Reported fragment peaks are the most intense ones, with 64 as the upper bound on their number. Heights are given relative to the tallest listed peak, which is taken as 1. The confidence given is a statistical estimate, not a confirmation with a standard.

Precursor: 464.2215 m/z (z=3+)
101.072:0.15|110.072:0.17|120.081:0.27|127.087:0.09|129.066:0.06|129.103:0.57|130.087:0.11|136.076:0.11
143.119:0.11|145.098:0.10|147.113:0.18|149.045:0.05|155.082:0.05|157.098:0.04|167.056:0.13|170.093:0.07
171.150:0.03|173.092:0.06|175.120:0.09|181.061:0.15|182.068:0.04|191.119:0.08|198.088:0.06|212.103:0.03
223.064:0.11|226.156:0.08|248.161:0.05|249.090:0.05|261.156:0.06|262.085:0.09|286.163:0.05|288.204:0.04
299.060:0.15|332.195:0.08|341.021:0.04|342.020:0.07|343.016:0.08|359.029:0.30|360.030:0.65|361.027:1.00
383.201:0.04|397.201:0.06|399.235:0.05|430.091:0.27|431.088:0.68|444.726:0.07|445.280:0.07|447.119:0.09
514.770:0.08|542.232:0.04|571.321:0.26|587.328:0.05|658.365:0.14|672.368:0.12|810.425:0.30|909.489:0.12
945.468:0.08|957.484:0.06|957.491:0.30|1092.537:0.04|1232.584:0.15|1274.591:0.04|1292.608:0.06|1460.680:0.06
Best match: NM[Oxidation]TAFGNGHIANK
How sure: 0.99
Formula: C58H91N19O19S
Precursor error: -2.3 ppm
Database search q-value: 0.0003
Protein match: Porin OmpC (ompC, A0A7H8UHN8)
Taxon: Enterobacter cloacae
Residues whose order the peaks leave open: N1-M2, G6-H9
Peak annotations:
101.072:0.15 "?"|110.072:0.17 "H immonium"|120.081:0.27 "F immonium"|127.087:0.09 "?"|129.066:0.06 "?"|129.103:0.57 "y1-H2O"|130.087:0.11 "y1-NH3"|136.076:0.11 "?"
143.119:0.11 "?"|145.098:0.10 "?"|147.113:0.18 "y1"|149.045:0.05 "?"|155.082:0.05 "?"|157.098:0.04 "?"|167.056:0.13 "?"|170.093:0.07 "?"
171.150:0.03 "?"|173.092:0.06 "?"|175.120:0.09 "?"|181.061:0.15 "?"|182.068:0.04 "?"|191.119:0.08 "?"|198.088:0.06 "b2-CH4SO"|212.103:0.03 "?"
223.064:0.11 "?"|226.156:0.08 "?"|248.161:0.05 "?"|249.090:0.05 "?"|261.156:0.06 "y2"|262.085:0.09 "b2"|286.163:0.05 "?"|288.204:0.04 "?"
299.060:0.15 "?"|332.195:0.08 "y3"|341.021:0.04 "?"|342.020:0.07 "?"|343.016:0.08 "?"|359.029:0.30 "?"|360.030:0.65 "?"|361.027:1.00 "?"
383.201:0.04 "?"|397.201:0.06 "y8-NH3^2"|399.235:0.05 "?"|430.091:0.27 "?"|431.088:0.68 "?"|444.726:0.07 "?"|445.280:0.07 "y4"|447.119:0.09 "?"
514.770:0.08 "y10^2"|542.232:0.04 "?"|571.321:0.26 "?"|587.328:0.05 "?"|658.365:0.14 "?"|672.368:0.12 "?"|810.425:0.30 "y8"|909.489:0.12 "?"
945.468:0.08 "?"|957.484:0.06 "?"|957.491:0.30 "y9"|1092.537:0.04 "?"|1232.584:0.15 "?"|1274.591:0.04 "?"|1292.608:0.06 "?"|1460.680:0.06 "?"

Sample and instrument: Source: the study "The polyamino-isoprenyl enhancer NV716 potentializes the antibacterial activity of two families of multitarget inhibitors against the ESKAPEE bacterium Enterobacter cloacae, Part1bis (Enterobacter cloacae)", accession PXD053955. Sample: Enterobacter cloacae. The protease here was trypsin. Acquisition was done on Q Exactive Plus. Fragment peaks have been charge-reduced to 1+ wherever their charge could be determined.